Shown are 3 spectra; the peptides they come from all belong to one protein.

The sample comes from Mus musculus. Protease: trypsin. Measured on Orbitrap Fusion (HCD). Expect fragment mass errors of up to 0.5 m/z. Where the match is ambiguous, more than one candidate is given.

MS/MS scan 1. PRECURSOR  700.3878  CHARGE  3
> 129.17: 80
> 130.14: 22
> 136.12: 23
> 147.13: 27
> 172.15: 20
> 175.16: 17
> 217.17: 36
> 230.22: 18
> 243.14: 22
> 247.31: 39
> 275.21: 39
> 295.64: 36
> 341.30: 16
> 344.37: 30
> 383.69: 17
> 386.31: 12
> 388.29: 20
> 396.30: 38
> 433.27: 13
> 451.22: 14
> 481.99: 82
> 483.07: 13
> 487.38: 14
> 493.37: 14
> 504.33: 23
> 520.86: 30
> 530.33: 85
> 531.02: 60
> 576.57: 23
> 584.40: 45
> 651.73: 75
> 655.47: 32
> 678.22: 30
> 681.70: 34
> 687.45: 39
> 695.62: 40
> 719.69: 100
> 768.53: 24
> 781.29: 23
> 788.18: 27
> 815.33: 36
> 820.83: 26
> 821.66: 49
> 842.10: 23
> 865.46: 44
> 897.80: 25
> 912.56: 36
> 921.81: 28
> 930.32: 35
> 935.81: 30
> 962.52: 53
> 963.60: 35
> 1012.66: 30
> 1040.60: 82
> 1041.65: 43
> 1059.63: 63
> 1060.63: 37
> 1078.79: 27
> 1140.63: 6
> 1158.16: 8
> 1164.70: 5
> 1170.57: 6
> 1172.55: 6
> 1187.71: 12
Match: RAPAPPPPQQPPPSPVVPNR
Posterior probability: 99%
Fragment matches: a1 at 129.17; y1 at 175.16; y4++ at 243.14; b5++ at 247.31; b6++ at 295.64; y6++ at 341.30; b7++ at 344.37; y3 at 386.31; b4 at 396.30; y8++ at 433.27; y9++ at 481.99; b5 at 493.37; b10++ at 520.86; y10++ at 530.33; y5 at 584.40; b7 at 687.45; y7 at 768.53; y8 at 865.46; b9 at 912.56; y9 at 962.52; y9 M+1 at 963.60; b10 at 1040.60; b10 M+1 at 1041.65; y10 at 1059.63; y10 M+1 at 1060.63; y11-NH3 at 1170.57; y11 at 1187.71

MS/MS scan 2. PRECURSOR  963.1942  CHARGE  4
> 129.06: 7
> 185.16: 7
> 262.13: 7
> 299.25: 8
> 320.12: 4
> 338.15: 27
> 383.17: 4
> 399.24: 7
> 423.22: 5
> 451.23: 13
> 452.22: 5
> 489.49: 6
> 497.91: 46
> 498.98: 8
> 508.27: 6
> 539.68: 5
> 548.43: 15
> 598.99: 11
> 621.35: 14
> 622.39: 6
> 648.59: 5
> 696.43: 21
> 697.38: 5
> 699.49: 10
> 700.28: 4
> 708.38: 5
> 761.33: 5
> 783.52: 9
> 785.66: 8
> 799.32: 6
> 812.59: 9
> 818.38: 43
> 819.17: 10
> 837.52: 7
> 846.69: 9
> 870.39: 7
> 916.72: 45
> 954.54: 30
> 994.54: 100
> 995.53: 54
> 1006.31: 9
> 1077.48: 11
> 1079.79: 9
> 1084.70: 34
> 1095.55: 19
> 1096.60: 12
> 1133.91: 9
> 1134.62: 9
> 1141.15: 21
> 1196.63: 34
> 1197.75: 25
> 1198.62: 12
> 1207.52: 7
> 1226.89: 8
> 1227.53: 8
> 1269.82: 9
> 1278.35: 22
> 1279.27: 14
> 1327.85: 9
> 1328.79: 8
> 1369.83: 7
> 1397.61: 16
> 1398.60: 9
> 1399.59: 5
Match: AEHLGLSGADSDEDPAKSASGGDLNGCVTTPNSPSLHSR
Posterior probability: 99%
Fragment matches: y2 at 262.13; b3-H2O at 320.12; b3 at 338.15; y3 at 399.24; a4 at 423.22; b4 at 451.23; b4 M+1 at 452.22; y9++ at 497.91; b5 at 508.27; y10++ at 548.43; y11++ at 598.99; b6 at 621.35; b6 M+1 at 622.39; y12++ at 648.59; y6 at 696.43; y6 M+1 at 697.38; b14++ at 699.49; b7 at 708.38; y7 or b16++ at 783.52; y9 at 994.54; y9 M+1 at 995.53; y33+++ or y10-H2O at 1077.48; b23++ at 1084.70; y10 at 1095.55; y10 M+1 at 1096.60; y35+++ or y23-H2O++ at 1133.91; b24++ at 1141.15; y11 at 1196.63; y11 M+1 at 1197.75; y25++ at 1227.53; b27++ at 1278.35; b28++ at 1327.85; b14 at 1397.61

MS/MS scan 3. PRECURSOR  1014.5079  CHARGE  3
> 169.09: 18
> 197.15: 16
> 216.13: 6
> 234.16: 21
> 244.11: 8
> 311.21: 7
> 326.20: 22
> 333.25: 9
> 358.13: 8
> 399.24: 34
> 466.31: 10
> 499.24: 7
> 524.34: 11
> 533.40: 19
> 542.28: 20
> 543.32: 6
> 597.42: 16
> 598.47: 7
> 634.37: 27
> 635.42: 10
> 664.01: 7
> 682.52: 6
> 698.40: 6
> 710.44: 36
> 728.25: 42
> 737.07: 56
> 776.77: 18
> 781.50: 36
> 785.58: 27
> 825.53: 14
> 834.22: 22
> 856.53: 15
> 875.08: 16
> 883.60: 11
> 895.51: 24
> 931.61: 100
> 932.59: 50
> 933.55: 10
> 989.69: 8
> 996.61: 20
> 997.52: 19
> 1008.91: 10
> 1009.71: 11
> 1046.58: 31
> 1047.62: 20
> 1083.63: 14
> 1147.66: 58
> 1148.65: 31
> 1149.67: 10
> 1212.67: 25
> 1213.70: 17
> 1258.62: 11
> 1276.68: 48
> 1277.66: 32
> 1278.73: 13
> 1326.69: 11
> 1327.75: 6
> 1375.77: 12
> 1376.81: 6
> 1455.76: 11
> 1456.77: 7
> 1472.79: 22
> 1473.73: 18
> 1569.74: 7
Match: RNQPTLANTSENENPVETDPTVTSLVSK
Posterior probability: 99%
Fragment matches: y2-H2O at 216.13; y2 at 234.16; y3 at 333.25; b3 at 399.24; y9++ at 466.31; b9++ at 499.24; y5 at 533.40; b10++ at 542.28; b5 at 597.42; b5 M+1 at 598.47; y6 at 634.37; y6 M+1 at 635.42; b12++ at 664.01; a6 at 682.52; b6 at 710.44; b13++ or y14-H2O++ at 728.25; y14++ at 737.07; b7 at 781.50; b14++ at 785.58; b15++ at 834.22; b16++ at 883.60; b8 at 895.51; y9 at 931.61; y9 M+1 at 932.59; b18-H2O++ at 989.69; b9 at 996.61; parent-H2O+++ at 1008.91; y10 at 1046.58; y10 M+1 at 1047.62; b10 at 1083.63; y11 at 1147.66; y11 M+1 at 1148.65; b11 at 1212.67; b11 M+1 at 1213.70; y12-H2O at 1258.62; y12 at 1276.68; y12 M+1 at 1277.66; b12 at 1326.69; b12 M+1 at 1327.75; y13 at 1375.77; y13 M+1 at 1376.81; b13 at 1455.76; b13 M+1 at 1456.77; y14 at 1472.79; y14 M+1 at 1473.73; b14 at 1569.74

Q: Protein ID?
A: Protein cordon-bleu (Cobl, Q5NBX1).

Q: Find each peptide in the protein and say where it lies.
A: AEHLGLSGADSDEDPAKSASGGDLNGCVTTPNSPSLHSR (262-300), RAPAPPPPQQPPPSPVVPNR (359-378), RNQPTLANTSENENPVETDPTVTSLVSK (685-712).

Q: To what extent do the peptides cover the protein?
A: 7%, that is 87 of 1337 residues.